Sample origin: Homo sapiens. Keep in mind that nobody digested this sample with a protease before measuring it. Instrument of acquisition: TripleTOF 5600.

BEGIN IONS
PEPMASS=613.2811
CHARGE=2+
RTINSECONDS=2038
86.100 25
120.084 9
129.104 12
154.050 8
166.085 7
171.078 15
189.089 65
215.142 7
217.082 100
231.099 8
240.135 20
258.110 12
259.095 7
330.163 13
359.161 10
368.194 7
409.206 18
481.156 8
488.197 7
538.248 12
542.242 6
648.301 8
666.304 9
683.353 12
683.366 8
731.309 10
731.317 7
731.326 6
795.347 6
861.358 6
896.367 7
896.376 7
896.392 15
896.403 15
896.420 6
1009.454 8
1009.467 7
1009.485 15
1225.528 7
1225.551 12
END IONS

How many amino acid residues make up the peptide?
Residue count: 10.

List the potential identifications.
1. SEITEQEKDF: 0.99

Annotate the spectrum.
217.082 (b2); 189.089 (a2); 409.206 (y3); 896.403 (y7); 1009.485 (y8); 330.163 (b3); 1225.551 (p); 538.248 (y4); 666.304 (y5); 648.301 (y5-H2O); 488.197 (TEQE internal); 166.085 (y1); 795.347 (y6); 542.242 (b5-H2O)

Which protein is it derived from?
Phosphatidylinositol 4,5-bisphosphate 3-kinase catalytic subunit alpha isoform (PIK3CA, P42336), residues 541 to 550.

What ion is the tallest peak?
That's b2 at m/z 217.082, in other words the first 2 residues (SE), charge 1+.

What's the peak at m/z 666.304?
m/z 666.304: y5, the last 5 residues (QEKDF), charge 1+.